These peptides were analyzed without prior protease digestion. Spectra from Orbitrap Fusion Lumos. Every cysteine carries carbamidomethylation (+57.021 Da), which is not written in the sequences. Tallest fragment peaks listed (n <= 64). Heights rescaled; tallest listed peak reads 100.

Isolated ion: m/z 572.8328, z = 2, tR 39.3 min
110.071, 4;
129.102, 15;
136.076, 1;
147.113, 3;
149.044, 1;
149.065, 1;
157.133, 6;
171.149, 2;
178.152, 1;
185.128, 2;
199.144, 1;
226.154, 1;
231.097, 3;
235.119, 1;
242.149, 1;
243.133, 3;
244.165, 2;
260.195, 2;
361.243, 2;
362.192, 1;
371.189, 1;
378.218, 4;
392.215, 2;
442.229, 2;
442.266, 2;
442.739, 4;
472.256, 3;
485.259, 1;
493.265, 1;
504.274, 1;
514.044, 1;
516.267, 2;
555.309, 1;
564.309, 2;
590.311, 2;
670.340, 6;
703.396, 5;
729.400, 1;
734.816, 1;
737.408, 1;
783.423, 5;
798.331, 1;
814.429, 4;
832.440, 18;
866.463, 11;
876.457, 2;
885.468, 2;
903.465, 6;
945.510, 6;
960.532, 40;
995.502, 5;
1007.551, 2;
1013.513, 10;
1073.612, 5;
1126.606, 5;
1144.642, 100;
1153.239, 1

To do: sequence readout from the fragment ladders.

Converting the precursor at m/z 572.8328 (2+) to neutral mass gives 1143.651 Da.

The y series goes from the C-terminus, and its starting value is water plus a proton (19.018):
y1 147.113: +128.095 = K
y2 260.195: +113.082 = L/I
y3 361.243: +101.048 = T
y5 590.311: +229.068 = a gap (could be D + N, in either order)
y6 703.396: +113.085 = L/I
y7 832.440: +129.044 = E
y8 960.532: +128.092 = K
y9 1073.612: +113.080 = L/I
From: last y ion; to: whole peptide (MH+); difference: 71.05 = A

Stepping through the b ions from the N-terminus, beginning from a proton (1.007):
b2 185.128: +184.121 = a gap (could be A + L/I, in either order)
b4 442.266: +257.138 = a gap (could be E + K, or R + T, in either order)
b ion 885.468: +443.202 = a stretch that the mass alone does not identify
Going from the last b ion to the whole peptide (MH+ minus water): 241.18 = a gap (could be K + L/I, in either order)

Putting the steps together: ALKEL<229.068>TLK. This is not a full sequence. Any L could be I.

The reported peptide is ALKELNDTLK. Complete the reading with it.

Gap 229.068 -> ND (229.070)
Whole peptide: calculated 1143.650 Da, measured 1143.651.

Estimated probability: 99%
Labelled peaks: 960.53 (y(8)), 832.44 (y(7)), 129.10 (y(1)-H2O), 157.13 (a(2)), 703.40 (y(6)), 1073.61 (y(9)), 814.43 (y(7)-H2O), 147.11 (y(1)), 472.26 (y(8)-NH3^2), 185.13 (b(2)), 442.27 (b(4)), 361.24 (y(3)), 564.31 (prec-NH3^2), 590.31 (y(5)), 260.20 (y(2)), 885.47 (b(8))